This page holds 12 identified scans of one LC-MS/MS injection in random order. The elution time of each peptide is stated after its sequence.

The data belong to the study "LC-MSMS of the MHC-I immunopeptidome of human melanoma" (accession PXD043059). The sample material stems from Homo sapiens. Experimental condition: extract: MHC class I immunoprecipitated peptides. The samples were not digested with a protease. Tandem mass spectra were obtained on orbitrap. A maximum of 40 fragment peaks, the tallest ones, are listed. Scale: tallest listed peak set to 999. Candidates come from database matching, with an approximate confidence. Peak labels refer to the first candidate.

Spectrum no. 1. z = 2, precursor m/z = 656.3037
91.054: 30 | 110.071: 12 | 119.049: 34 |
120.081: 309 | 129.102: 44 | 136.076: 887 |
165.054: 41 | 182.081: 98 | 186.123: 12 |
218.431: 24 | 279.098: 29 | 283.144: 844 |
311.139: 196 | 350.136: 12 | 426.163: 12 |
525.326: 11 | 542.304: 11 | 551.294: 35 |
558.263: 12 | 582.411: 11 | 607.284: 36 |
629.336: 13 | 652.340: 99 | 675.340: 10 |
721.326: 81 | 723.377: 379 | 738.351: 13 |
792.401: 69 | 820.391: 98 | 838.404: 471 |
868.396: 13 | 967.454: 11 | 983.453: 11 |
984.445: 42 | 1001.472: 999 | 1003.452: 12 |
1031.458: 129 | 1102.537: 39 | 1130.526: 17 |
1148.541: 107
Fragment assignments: y1 182.08, y4 551.29, y5 652.34, y6 723.38, y7 838.40, y8 1001.47, y9 1148.54, b2 311.14, b8 1031.46, b9 1130.53, y7-H2O 820.39, y8-H2O 983.45, y8-NH3 984.45, a2 283.14, a9 1102.54, internal YD 279.10, internal YDA 350.14, internal FYD 426.16, Imm-F 120.08, Imm-Y 136.08
Sequences that fit:
1. YFYDATRNVY: 0.99
RT: 68.8 min

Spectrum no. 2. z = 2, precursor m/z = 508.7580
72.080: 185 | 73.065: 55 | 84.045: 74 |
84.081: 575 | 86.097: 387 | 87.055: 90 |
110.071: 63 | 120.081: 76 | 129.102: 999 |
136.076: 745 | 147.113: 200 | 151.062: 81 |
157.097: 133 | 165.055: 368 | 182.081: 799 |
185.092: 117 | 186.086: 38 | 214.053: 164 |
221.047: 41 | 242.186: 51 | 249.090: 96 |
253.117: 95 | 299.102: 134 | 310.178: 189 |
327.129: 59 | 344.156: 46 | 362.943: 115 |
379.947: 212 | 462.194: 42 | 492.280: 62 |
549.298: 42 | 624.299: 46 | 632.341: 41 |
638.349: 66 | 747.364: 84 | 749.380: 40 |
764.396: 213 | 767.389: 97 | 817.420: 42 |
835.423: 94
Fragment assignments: y1 182.08, y2 253.12, y6 624.30, b4 492.28, b5 549.30, b7 764.40, b8 835.42, b6-H2O 632.34, b7-NH3 747.36, b8-H2O 817.42, internal GTNA 344.16, Imm-V 72.08, Imm-K-NH3 84.08, Imm-N 87.06, Imm-Y 136.08
Sequences that fit:
1. KTYVGTNAY: 0.99
RT: 42.4 min

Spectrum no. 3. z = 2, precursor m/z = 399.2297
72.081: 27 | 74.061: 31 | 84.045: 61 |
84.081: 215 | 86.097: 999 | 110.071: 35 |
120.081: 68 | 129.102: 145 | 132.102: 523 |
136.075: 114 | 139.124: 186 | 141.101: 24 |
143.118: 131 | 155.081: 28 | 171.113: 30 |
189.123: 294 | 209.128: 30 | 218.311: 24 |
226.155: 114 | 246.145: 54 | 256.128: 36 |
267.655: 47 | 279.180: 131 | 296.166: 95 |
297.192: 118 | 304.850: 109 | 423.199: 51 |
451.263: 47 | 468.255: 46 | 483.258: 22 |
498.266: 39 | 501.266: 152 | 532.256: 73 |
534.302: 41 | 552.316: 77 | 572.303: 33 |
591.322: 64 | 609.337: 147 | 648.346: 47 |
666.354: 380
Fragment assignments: y1 132.10, y2 189.12, y3 246.15, y6 501.27, y7 572.30, b2 226.16, b3 297.19, b5 451.26, b6 552.32, b7 609.34, b8 666.35, y2-H2O 171.11, y6-H2O 483.26, b2-NH3 209.13, b3-H2O 279.18, b6-H2O 534.30, b6-H2O^2 267.66, b7-H2O 591.32, b7-H2O^2 296.17, b8-H2O 648.35, internal PG 155.08, internal PGT 256.13, Imm-T 74.06, Imm-K-NH3 84.08, Imm-L/I 86.10
Sequences that fit:
1. KPAPGTGGL: 0.99
RT: 36.1 min

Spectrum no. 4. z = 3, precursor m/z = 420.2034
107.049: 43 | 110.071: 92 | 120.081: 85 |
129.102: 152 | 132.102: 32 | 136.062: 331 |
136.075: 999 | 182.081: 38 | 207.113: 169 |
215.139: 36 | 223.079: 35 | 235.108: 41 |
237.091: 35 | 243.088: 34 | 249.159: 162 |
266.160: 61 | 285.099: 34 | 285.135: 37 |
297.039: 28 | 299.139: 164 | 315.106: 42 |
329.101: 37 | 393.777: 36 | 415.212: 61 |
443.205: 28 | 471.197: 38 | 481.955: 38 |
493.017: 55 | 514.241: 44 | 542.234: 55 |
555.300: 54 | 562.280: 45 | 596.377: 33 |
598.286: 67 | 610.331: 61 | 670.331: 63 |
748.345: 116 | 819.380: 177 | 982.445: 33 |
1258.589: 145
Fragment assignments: y3 415.21, y4 562.28, y6 748.35, y7 819.38, y8 982.45, a2 249.16, prec 1258.59, internal YA-CO 207.11, internal YA 235.11, internal HK 266.16, internal FH 285.14, internal GEFH 471.20, Imm-H 110.07, Imm-F 120.08, Imm-Y 136.08
Sequences that fit:
1. LYYAGEFHKM: 0.99
RT: 59.4 min

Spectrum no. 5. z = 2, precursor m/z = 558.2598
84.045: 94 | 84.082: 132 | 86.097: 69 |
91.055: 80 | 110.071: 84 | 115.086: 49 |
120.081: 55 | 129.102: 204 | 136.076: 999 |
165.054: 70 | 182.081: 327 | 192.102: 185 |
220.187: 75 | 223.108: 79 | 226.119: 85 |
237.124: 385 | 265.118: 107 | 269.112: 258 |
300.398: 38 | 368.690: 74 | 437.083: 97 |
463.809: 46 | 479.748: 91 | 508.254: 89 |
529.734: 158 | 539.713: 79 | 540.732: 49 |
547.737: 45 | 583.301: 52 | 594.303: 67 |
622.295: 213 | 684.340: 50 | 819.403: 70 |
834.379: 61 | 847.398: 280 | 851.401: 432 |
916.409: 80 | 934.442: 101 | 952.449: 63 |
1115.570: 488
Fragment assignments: y1 182.08, y2 269.11, y7 851.40, y8 952.45, b2 265.12, b4 508.25, b5 622.30, b7 847.40, b8 934.44, y7-NH3 834.38, a2 237.12, a5 594.30, internal PQ 226.12, Imm-Q-NH3 84.05, Imm-Y 136.08
Sequences that fit:
1. YTSRNPQSY: 0.99
RT: 30.7 min

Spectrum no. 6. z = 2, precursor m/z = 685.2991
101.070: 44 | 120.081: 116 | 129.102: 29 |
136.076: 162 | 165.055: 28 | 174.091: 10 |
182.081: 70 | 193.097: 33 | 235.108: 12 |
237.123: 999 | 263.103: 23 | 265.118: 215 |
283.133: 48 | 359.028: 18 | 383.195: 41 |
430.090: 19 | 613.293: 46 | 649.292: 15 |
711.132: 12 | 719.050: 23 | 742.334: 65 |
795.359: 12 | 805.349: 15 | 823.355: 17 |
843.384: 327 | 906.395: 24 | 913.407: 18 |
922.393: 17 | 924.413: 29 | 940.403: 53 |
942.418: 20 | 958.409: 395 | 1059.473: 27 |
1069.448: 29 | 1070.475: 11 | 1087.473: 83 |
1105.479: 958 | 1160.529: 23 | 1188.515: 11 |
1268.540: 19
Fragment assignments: y1 182.08, y2 283.13, y5 613.29, y6 742.33, y7 843.38, y8 958.41, y9 1105.48, y10 1268.54, b2 265.12, b7 913.41, b9 1087.47, b10 1188.52, y8-H2O 940.40, b9-H2O 1069.45, a2 237.12, a9 1059.47, a10 1160.53, internal FD-CO 235.11, internal FD 263.10, Imm-F 120.08, Imm-Y 136.08
Sequences that fit:
1. TYFDTERSSTY: 0.99
RT: 55.8 min

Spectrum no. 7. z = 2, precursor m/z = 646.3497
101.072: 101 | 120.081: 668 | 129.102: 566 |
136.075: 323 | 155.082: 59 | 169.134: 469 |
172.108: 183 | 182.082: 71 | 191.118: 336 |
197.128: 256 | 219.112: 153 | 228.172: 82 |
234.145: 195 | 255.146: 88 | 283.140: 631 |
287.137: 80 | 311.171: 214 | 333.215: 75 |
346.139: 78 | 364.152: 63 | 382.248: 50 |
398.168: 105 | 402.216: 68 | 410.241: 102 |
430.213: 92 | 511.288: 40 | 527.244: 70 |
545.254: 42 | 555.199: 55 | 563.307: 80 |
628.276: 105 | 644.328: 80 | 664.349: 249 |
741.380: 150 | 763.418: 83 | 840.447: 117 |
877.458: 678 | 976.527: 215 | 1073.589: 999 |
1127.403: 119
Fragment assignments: y2 234.15, y3 333.22, y5 563.31, y6 664.35, y7 763.42, y8 877.46, y9 976.53, y10 1073.59, b2 219.11, a2 191.12, internal PV-CO 169.13, internal PV 197.13, internal VK 228.17, internal PVN 311.17, internal PVNV 410.24, internal PVNVT 511.29, Imm-F 120.08
Sequences that fit:
1. FAPVNVTTEVKS: 0.99
RT: 65.1 min

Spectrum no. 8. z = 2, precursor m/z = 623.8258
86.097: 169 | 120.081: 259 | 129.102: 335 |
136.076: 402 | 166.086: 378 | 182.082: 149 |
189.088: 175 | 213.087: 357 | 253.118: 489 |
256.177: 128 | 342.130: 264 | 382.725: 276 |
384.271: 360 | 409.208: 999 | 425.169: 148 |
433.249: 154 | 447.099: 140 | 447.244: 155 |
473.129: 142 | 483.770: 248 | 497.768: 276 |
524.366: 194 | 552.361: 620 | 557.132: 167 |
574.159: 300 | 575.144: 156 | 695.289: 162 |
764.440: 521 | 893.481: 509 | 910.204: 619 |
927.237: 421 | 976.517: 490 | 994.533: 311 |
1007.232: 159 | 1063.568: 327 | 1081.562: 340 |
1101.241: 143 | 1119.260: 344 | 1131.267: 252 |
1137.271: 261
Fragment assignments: y1 166.09, y2 253.12, y6 695.29, b2 256.18, b3 384.27, b5 552.36, b7 764.44, b7^2 382.73, b8 893.48, b8^2 447.24, b9 994.53, b9^2 497.77, b10 1081.56, b9-H2O 976.52, a5 524.37, internal TS 189.09, internal PD 213.09, internal PDE 342.13, Imm-F 120.08
Sequences that fit:
1. RVKPAPDETSF: 0.99
RT: 42.1 min

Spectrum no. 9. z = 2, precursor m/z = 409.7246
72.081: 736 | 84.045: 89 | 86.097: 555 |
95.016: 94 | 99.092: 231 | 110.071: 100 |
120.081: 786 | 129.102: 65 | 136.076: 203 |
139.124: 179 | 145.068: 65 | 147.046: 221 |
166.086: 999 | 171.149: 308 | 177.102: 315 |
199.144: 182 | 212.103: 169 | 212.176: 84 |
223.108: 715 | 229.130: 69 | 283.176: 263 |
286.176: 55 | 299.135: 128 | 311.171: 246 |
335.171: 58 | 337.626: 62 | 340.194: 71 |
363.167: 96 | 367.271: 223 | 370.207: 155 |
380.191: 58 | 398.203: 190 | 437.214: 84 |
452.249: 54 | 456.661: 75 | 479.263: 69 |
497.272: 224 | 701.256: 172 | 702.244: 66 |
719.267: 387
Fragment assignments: y1 166.09, y2 223.11, b2 199.14, b3 286.18, b6 497.27, b6-H2O 479.26, a2 171.15, internal PGG 212.10, internal SPGG 299.14, internal PGGV 311.17, Imm-V 72.08, Imm-F 120.08
Sequences that fit:
1. VVSPGGVGF: 0.99
RT: 74.3 min

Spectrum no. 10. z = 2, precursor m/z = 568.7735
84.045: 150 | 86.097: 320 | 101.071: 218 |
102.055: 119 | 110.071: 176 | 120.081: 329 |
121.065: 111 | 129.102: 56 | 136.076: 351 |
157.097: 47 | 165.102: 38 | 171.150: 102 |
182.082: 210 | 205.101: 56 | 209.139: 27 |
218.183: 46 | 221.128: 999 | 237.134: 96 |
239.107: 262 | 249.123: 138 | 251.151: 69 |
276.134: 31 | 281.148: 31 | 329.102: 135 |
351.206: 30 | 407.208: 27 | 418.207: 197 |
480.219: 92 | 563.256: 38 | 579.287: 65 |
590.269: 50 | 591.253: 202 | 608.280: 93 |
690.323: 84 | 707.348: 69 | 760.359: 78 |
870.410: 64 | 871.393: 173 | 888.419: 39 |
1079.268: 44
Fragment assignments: y1 182.08, y2 281.15, y3 418.21, y6 760.36, y7 888.42, b2 249.12, y7-H2O 870.41, y7-NH3 871.39, a2 221.13, internal HV-CO 209.14, internal HV 237.13, internal IH 251.15, internal FQ 276.13, internal NDIH 480.22, Imm-Q-NH3 84.05, Imm-L/I 86.10, Imm-Q 101.07, Imm-H 110.07, Imm-F 120.08, Imm-Y 136.08
Sequences that fit:
1. TFQNDIHVY: 0.99
RT: 66.4 min

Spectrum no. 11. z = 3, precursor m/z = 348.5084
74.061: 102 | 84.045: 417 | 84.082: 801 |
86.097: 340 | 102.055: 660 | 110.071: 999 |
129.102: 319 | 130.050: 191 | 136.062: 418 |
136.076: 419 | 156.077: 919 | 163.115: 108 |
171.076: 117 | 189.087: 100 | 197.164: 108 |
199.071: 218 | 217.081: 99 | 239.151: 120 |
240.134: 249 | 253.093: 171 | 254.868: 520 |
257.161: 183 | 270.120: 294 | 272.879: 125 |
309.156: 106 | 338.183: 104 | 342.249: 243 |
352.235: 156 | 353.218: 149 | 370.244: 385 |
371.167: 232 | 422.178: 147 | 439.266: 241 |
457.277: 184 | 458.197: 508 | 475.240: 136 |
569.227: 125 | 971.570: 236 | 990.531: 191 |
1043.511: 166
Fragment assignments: y1 156.08, y2 270.12, y3 371.17, y4 458.20, b2 257.16, b3 370.24, b4 457.28, y2-NH3 253.09, y5-H2O 569.23, b2-H2O 239.15, b2-NH3 240.13, b3-H2O 352.24, b3-NH3 353.22, b4-H2O 439.27, a3 342.25, prec 1043.51, internal ST-H2O 171.08, internal ST 189.09, internal SE-H2O 199.07, internal SE 217.08, Imm-T 74.06, Imm-E-H2O 84.05, Imm-K-NH3 84.08, Imm-L/I 86.10, Imm-E 102.06, Imm-H 110.07
Sequences that fit:
1. KQISESTNH: 0.99
RT: 15.4 min

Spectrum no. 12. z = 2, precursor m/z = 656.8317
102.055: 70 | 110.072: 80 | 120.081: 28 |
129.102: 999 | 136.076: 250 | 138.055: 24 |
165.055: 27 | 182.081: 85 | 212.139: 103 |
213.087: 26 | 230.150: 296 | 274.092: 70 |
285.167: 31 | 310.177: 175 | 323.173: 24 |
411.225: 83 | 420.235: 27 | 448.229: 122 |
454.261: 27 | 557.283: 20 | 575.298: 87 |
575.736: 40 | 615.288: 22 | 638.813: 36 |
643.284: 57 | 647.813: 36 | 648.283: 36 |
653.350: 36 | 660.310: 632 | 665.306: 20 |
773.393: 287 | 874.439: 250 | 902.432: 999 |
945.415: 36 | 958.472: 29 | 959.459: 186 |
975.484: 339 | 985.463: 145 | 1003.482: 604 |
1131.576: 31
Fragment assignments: y1 182.08, y2 310.18, y3 411.23, y5 653.35, b2 285.17, b3 448.23, b5 660.31, b6 773.39, b7 902.43, b8 1003.48, b9 1131.58, b5-NH3 643.28, b8-H2O 985.46, b9-H2O^2 557.28, a3 420.24, a7 874.44, a8 975.48, internal TK-H2O 212.14, internal PD 213.09, internal TK 230.15, Imm-E 102.06, Imm-Y 136.08
Sequences that fit:
1. RQYPDLETKY: 0.99
RT: 51.4 min